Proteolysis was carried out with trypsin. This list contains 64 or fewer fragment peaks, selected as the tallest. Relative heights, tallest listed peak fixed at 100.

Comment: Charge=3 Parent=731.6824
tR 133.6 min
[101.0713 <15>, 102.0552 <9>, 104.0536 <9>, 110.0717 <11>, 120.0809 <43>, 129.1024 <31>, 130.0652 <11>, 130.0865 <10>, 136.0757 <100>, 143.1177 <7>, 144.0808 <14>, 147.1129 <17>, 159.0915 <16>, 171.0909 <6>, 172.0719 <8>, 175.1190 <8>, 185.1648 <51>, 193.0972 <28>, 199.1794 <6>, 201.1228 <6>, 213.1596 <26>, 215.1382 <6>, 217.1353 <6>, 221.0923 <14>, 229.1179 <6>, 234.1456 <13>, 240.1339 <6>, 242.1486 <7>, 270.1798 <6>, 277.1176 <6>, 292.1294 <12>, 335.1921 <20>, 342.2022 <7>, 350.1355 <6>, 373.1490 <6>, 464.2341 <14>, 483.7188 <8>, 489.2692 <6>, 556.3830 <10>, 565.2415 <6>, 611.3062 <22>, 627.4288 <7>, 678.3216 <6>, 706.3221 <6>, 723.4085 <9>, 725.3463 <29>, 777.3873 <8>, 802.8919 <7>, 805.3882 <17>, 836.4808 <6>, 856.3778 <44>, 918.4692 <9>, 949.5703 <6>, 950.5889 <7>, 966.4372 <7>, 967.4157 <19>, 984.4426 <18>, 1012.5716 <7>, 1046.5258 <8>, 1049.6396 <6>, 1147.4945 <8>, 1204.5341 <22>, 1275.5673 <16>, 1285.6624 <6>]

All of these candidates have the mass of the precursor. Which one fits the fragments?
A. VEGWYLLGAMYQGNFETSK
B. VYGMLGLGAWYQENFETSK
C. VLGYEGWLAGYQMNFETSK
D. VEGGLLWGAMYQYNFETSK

VLGYEGWLAGYQMNFETSK, option C. Matched ions (b and y): 10 for A, 6 for B, 16 for C and 7 for D.

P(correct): 99%
Annotated peaks: 136.0757 imm. Y; 185.1648 a2; 856.3778 y7; 120.0809 imm. F; 129.1024 y1-18; 725.3463 y6; 193.0972 int. GY-28; 213.1596 b2; 1204.5341 y10; 611.3062 y5; 335.1921 y3; 967.4157 y8-17; 984.4426 y8; 147.1129 y1; 805.3882 b7; 1275.5673 y11; 159.0915 y3-18^2; 101.0713 imm. Q; 464.2341 y4; 221.0923 int. GY; 234.1456 y2; 292.1294 int. YQ; 130.0865 y1-17; 102.0552 imm. E; 918.4692 b8; 104.0536 imm. M; 1147.4945 y9; 777.3873 a7; 1046.5258 b10; 483.7188 y8-18^2; 966.4372 y8-18; 242.1486 int. LAG; 350.1355 int. GYE; 277.1176 int. FE; 270.1798 b3; 373.1490 int. EGW